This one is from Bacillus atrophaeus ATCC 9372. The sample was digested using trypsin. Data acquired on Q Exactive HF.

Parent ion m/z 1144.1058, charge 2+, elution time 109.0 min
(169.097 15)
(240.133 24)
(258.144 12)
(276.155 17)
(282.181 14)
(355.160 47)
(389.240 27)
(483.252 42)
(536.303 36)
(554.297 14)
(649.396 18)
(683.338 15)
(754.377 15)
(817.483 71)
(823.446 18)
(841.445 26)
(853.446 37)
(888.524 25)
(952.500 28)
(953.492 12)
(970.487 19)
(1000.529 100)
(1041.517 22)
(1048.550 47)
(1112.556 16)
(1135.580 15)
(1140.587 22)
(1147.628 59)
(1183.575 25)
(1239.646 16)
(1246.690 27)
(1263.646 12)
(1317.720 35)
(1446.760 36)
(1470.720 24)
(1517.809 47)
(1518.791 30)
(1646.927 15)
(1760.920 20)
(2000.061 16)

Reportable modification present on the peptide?
Affirmative: carbamidomethylation on C14.

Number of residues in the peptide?
Its length is 22 residues.

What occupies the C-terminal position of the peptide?
That is lysine (K).

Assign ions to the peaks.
[(276.16, "y2 +EK"), (389.24, "y3 +L"), (536.30, "y4 +F"), (649.40, "y5 +L"), (817.48, "y7 +PA"), (888.52, "y8 +A"), (1048.55, "y9 +C(+57.02)"), (1147.63, "y10 +V"), (1246.69, "y11 +V"), (1317.72, "y12 +A"), (1446.76, "y13 +E"), (1517.81, "y14 +A"), (823.45, "y15 2+ +K"), (1760.92, "y16 +D"), (2000.06, "y19 +PAA"), (1000.53, "y19 2+"), (841.45, "b9"), (970.49, "b10 +E"), (1041.52, "b11 +A"), (1140.59, "b12 +V"), (1239.65, "b13 +V"), (1470.72, "b15 +C(+57.02)A"), (258.14, "y2-H2O"), (1135.58, "parent-NH3 2+"), (169.10, "int PA"), (240.13, "int PAA"), (282.18, "int IPA"), (355.16, "int PAAD"), (554.30, "int PAADKA")]

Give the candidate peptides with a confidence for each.
SSIPAADKAEAVVC(+57.02)APALFLEK (almost certain)

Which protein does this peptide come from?
Triosephosphate isomerase (tpiA, A0ABM5M187), residues 28 to 49.

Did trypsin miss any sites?
Cleavage did not occur after K8; the total is 1.